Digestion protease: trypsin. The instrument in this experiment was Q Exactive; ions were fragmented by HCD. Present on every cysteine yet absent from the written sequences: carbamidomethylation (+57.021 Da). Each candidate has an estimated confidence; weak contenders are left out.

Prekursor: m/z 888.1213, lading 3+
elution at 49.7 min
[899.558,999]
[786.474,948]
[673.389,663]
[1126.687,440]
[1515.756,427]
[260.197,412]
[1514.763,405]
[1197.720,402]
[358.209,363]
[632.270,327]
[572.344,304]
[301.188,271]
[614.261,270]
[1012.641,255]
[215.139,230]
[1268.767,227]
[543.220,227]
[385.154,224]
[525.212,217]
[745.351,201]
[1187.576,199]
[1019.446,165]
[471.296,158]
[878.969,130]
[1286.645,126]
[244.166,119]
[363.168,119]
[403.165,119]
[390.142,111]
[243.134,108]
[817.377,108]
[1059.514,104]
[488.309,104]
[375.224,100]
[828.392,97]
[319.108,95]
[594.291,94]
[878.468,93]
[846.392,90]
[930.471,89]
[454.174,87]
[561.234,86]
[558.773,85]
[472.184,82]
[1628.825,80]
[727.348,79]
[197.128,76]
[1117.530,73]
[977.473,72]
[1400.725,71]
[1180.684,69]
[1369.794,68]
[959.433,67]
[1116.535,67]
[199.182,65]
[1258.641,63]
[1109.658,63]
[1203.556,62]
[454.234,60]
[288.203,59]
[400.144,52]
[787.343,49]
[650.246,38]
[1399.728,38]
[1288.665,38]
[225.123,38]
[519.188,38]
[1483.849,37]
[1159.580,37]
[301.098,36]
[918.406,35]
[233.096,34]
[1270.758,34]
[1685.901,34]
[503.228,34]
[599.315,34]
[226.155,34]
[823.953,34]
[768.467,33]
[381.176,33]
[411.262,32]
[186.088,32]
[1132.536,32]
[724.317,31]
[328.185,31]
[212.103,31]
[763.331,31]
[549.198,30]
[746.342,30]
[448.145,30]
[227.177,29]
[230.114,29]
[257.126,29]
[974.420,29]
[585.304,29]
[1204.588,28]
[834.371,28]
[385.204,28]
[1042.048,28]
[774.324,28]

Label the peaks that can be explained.
* 244.166 = y2+ +PK
* 301.188 = y3+ +G
* 358.209 = y4+ +G
* 471.296 = y5+ +I
* 572.344 = y6+ +T
* 673.389 = y7+ +T
* 786.474 = y8+ +L
* 899.558 = y9+ +L
* 1012.641 = y10+ +L
* 1126.687 = y11+ +N
* 1197.720 = y12+ +A
* 1268.767 = y13+ +A
* 1369.794 = y14+ +T
* 1483.849 = y15+ +N
* 1685.901 = y17+ +SD
* 243.134 = b2+ +EL
* 403.165 = b3+ +C
* 561.234 = b5+ +SA
* 632.270 = b6+ +A
* 745.351 = b7+ +I
* 226.155 = y2-H2O+
* 768.467 = y8-H2O+
* 1109.658 = y11-NH3+
* 1180.684 = y12-NH3+
* 1258.641 = y25-NH3++
* 225.123 = b2-H2O+
* 385.154 = b3-H2O+
* 472.184 = b4-H2O+
* 543.220 = b5-H2O+
* 614.261 = b6-H2O+
* 727.348 = b7-H2O+
* 828.392 = b8-H2O+
* 959.433 = b9-H2O+
* 215.139 = a2+
* 186.088 = internal AN
* 199.182 = internal LL-CO
* 212.103 = internal GGP
* 227.177 = internal LL
* 230.114 = internal SAA
* 233.096 = internal TM
* 257.126 = internal AAN
* 301.098 = internal CSA-H2O
* 319.108 = internal CSA
* 390.142 = internal CSAA

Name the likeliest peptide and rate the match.
  ELCSAAITMSDNTAANLLLTTIGGPK	very high, 99%

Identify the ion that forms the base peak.
m/z 899.558 corresponds to y9+, i.e. the last 9 residues (LLTTIGGPK), charge 1+.

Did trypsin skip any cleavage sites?
None were missed.